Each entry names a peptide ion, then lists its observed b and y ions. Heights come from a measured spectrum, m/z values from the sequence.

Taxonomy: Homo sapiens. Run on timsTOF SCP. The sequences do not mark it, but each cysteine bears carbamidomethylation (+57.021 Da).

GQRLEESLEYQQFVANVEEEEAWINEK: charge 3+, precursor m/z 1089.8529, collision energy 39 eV
[503.28, 100.0] "y4"
[946.96, 91.4] "b16++"
[638.79, 89.7] "y10++"
[854.42, 85.1] "b14++"
[390.20, 69.3] "y3"
[1061.02, 67.7] "b18++"
[689.36, 66.9] "y5"
[996.49, 59.0] "b17++"
[889.44, 55.9] "y7"
[760.40, 55.1] "y6"
[713.36, 54.3] "b6"
[1561.22, 52.7] "b26++"
[667.32, 52.0] "b11++"
[1276.57, 44.9] "y10"
[1147.53, 42.5] "y9"
[1018.48, 37.0] "y8"
[889.94, 21.3] "b15++"

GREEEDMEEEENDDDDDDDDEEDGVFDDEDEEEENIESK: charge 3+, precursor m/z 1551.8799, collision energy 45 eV
[1328.42, 100.0] "b22++"
[363.19, 87.4] "y3"
[590.31, 82.8] "y5"
[601.26, 81.6] "b5"
[1128.94, 78.2] "y19++"
[1106.48, 77.0] "y9"
[847.33, 42.5] "b7"
[1105.41, 27.6] "b9"
[476.27, 10.3] "y4"

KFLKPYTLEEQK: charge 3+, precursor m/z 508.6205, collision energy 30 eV
[533.26, 100.0] "y4"
[646.34, 73.0] "y5"
[689.37, 63.9] "b11++"
[698.38, 46.1] "y11++"
[568.30, 44.8] "y9++"
[910.45, 42.5] "y7"
[504.26, 40.2] "y8++"
[276.17, 39.7] "b2"
[404.21, 39.3] "y3"
[275.17, 37.5] "y2"
[517.35, 36.5] "b4"
[496.30, 35.2] "b8++"
[1007.50, 33.8] "y8"
[747.39, 23.3] "y6"
[1135.60, 11.0] "y9"

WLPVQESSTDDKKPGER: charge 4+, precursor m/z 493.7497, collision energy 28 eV
[458.24, 100.0] "y4"
[523.27, 94.7] "y9++"
[674.82, 81.5] "y12++"
[300.17, 78.9] "b2"
[566.78, 71.8] "y10++"
[586.33, 55.5] "y5"
[610.30, 55.5] "y11++"
[788.38, 55.1] "y14++"
[472.74, 53.3] "y8++"
[357.72, 44.9] "y6++"
[415.23, 42.7] "y7++"
[397.22, 38.8] "b3"
[944.48, 37.9] "y8"
[829.45, 34.8] "y7"
[304.16, 33.0] "y2"
[361.18, 32.2] "y3"
[624.35, 28.2] "b5"
[496.29, 26.9] "b4"
[714.43, 22.9] "y6"
[738.85, 11.5] "y13++"
[753.39, 10.1] "b6"
[1132.56, 8.8] "y10"

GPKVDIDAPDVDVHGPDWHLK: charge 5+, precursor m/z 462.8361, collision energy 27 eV
[497.27, 100.0] "b5"
[495.25, 57.4] "y8++"
[795.41, 50.9] "y6"
[709.35, 44.3] "y12++"
[651.83, 40.6] "y11++"
[602.30, 36.1] "y10++"
[544.79, 35.4] "y9++"
[757.87, 35.1] "y13++"
[397.26, 34.4] "y3"
[758.38, 29.6] "b15++"
[583.34, 26.5] "y4"
[852.44, 25.8] "y7"
[989.50, 23.7] "y8"
[260.20, 19.2] "y2"
[796.42, 18.2] "b8"
[725.38, 15.1] "b7"
[698.36, 14.8] "y5"
[610.36, 13.1] "b6"
[382.24, 8.9] "b4"

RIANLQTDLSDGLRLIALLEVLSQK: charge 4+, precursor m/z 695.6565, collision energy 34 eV
[691.94, 100.0] "y12++"
[362.20, 82.5] "y3"
[456.75, 67.8] "b8++"
[816.48, 59.7] "y7"
[703.40, 56.2] "y6"
[574.36, 45.0] "y5"
[982.57, 39.2] "b18++"
[1042.60, 38.0] "y19++"
[455.27, 29.8] "b4"
[699.37, 12.9] "b13++"

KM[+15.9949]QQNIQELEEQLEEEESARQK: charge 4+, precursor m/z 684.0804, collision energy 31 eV
[923.94, 100.0] "y15++"
[508.75, 73.4] "b8++"
[646.30, 73.4] "b5"
[609.80, 66.5] "y10++"
[673.83, 66.5] "y11++"
[404.20, 66.1] "b3"
[380.19, 61.9] "b6++"
[323.65, 60.5] "b5++"
[276.14, 58.7] "b2"
[887.44, 57.3] "b7"
[553.26, 53.2] "y9++"
[802.87, 50.4] "y13++"
[738.35, 49.5] "y12++"
[759.38, 49.5] "b6"
[444.22, 48.6] "b7++"
[502.31, 48.2] "y4"
[987.97, 46.3] "y16++"
[1016.48, 44.5] "b8"
[859.42, 41.7] "y14++"
[1105.51, 30.3] "y9"
[718.38, 27.1] "y6"
[532.25, 22.5] "b4"
[589.34, 4.1] "y5"

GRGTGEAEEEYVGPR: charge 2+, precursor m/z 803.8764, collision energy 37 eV
[758.34, 100.0] "b8"
[591.32, 80.7] "y5"
[720.37, 80.0] "y6"
[1016.43, 62.1] "b10"
[978.45, 52.4] "y8"
[558.26, 45.5] "b6"